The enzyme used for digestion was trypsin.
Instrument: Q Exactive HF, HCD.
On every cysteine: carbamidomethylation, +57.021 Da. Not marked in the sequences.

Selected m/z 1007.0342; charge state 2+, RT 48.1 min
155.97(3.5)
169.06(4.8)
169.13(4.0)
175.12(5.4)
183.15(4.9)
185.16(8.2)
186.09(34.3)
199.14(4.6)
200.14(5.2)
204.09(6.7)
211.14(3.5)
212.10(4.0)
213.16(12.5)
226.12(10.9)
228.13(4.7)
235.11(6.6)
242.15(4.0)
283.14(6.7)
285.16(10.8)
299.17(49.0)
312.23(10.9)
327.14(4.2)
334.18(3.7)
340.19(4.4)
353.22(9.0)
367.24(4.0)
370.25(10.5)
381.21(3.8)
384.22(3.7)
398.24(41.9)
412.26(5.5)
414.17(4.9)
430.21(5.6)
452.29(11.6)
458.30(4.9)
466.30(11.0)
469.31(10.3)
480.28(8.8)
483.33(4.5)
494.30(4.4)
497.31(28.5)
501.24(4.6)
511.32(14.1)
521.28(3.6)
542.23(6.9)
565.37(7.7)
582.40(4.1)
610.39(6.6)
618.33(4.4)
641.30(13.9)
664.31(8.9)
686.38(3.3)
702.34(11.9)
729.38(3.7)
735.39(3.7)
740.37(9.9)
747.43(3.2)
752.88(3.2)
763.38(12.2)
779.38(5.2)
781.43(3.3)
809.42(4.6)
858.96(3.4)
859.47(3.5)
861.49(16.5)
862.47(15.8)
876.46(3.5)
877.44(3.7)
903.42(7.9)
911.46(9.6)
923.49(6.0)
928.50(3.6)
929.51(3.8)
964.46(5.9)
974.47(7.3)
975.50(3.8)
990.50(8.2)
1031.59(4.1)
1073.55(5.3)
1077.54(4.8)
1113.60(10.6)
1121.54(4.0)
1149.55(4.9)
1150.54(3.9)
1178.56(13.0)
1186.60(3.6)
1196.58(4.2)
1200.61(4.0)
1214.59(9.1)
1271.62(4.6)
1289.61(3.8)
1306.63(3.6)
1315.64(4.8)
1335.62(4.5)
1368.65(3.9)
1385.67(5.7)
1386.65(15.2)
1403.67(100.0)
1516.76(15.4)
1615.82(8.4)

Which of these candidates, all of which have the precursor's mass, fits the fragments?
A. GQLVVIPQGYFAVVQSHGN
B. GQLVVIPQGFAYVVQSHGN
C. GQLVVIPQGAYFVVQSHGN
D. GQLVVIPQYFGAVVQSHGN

B: GQLVVIPQGFAYVVQSHGN. Matches (b and y ions) = 17 for A, 19 for B, 17 for C and 16 for D.

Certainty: very high
Peak assignments: 169.06 is b2-NH3, 183.15 is int IP-CO, 185.16 is int LV-CO, 186.09 is b2, 199.14 is int VV, 200.14 is int VQ-CO, 211.14 is int IP, 213.16 is int LV, 226.12 is int PQ, 228.13 is int VQ, 235.11 is int AY, 242.15 is int QL, 283.14 is int PQG, 299.17 is b3, 312.23 is int LVV, 327.14 is y3, 334.18 is int AYV, 370.25 is a4, 381.21 is b4-NH3, 398.24 is b4, 414.17 is y4, 430.21 is int PQGF, 469.31 is a5, 480.28 is b5-NH3, 497.31 is b5, 501.24 is int PQGFA, 542.23 is y5, 582.40 is a6, 610.39 is b6, 641.30 is y6, 664.31 is int PQGFAY, 702.34 is y13^2, 740.37 is y7, 903.42 is y8, 974.47 is y9, 1121.54 is y10, 1178.56 is y11, 1306.63 is y12, 1385.67 is y13-H2O, 1386.65 is y13-NH3, 1403.67 is y13, 1516.76 is y14, 1615.82 is y15